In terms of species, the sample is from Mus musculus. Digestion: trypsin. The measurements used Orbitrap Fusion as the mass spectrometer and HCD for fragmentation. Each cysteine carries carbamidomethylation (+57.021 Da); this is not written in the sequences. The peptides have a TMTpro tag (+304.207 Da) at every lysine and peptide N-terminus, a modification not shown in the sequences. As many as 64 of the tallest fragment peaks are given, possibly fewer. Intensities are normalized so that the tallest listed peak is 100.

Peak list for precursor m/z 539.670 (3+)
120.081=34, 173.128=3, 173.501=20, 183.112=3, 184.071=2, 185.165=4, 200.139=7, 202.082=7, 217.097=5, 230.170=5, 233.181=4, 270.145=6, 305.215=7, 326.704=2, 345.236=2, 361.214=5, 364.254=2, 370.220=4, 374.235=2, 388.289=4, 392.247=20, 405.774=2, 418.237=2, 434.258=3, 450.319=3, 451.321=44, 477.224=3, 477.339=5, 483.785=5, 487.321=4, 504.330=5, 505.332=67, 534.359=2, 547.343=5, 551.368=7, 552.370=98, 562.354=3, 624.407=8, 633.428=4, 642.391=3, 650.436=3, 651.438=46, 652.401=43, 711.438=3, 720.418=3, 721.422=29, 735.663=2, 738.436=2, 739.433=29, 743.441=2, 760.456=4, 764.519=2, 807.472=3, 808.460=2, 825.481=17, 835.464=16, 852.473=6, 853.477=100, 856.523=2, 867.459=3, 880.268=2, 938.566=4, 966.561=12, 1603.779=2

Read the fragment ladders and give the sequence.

The precursor, m/z 539.670 with charge state 3+, has neutral mass 1615.988 Da.

y ions in order from the C-terminus, measured from water plus a proton (19.018):
y1 451.321: +432.303 = K(+304.21)
y2 552.370: +101.049 = T
y3 651.438: +99.068 = V
y4 764.519: +113.081 = L/I
From the last y ion to the intact peptide (MH+): 852.48 = a gap, left open

b ions, from the N-terminus, starting at a proton (1.007):
b1 392.247: +391.240 = S with the terminal +304.21
b2 505.332: +113.085 = L/I
b3 652.401: +147.069 = F
b4 739.433: +87.032 = S
b5 853.477: +114.044 = N
b6 966.561: +113.084 = L/I
MH+ minus water minus the last b ion: 632.42 = a gap, left open

The sequence assigned to this spectrum is SLFSNIVTK, and its computed mass is 1615.979 Da. The masses do not tell L from I, so that choice is not read from the ladders.

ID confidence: 99%
Matched peaks: 120.081 immonium F, 184.071 internal SN-H2O, 202.082 internal SN, 305.215 whole tag, 364.254 a1, 392.247 b1, 451.321 y1, 477.339 a2, 487.321 b2-H2O, 505.332 b2, 534.359 y2-H2O, 552.370 y2, 624.407 a3, 633.428 y3-H2O, 651.438 y3, 652.401 b3, 711.438 a4, 721.422 b4-H2O, 739.433 b4, 764.519 y4, 825.481 a5, 835.464 b5-H2O, 853.477 b5, 938.566 a6, 966.561 b6